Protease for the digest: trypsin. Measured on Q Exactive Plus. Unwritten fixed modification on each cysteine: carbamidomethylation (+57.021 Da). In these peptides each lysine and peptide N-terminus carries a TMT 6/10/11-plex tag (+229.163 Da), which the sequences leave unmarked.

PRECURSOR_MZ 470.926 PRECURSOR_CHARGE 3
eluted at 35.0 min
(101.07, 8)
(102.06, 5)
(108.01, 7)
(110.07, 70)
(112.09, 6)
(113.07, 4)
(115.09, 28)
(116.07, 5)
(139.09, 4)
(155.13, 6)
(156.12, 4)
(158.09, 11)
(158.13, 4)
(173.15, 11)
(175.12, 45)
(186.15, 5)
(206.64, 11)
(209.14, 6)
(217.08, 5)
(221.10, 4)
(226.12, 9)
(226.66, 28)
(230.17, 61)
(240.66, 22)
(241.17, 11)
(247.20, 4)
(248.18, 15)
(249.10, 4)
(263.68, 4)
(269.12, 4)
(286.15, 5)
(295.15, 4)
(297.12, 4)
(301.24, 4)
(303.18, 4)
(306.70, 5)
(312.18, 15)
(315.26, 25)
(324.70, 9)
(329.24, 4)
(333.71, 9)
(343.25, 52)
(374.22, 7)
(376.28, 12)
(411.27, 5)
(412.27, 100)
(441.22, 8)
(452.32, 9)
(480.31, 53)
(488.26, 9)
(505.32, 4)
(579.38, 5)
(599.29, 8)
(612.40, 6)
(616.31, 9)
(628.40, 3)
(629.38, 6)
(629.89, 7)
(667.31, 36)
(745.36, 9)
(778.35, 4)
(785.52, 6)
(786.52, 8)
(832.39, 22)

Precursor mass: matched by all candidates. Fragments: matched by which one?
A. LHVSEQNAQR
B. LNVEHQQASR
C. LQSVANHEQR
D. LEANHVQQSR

A; LHVSEQNAQR. Matching the b and y ions to the spectrum gives 12 for A, 3 for B, 3 for C and 2 for D.

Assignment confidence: 99%
Peak annotations: imm Q 101.07, imm E 102.06, imm H 110.07, imm R-NH3 112.09, y(1)-NH3 158.09, y(1) 175.12, int. SE 217.08, cleaved tag 230.17, b(2)^2 240.66, y(2)-NH3 286.15, y(2) 303.18, a(1) 315.26, b(4)-H2O^2 324.70, b(4)^2 333.71, b(1) 343.25, y(3) 374.22, a(2) 452.32, b(2) 480.31, y(4) 488.26, b(3) 579.38, y(5)-NH3 599.29, y(5) 616.31, y(6) 745.36, y(7) 832.39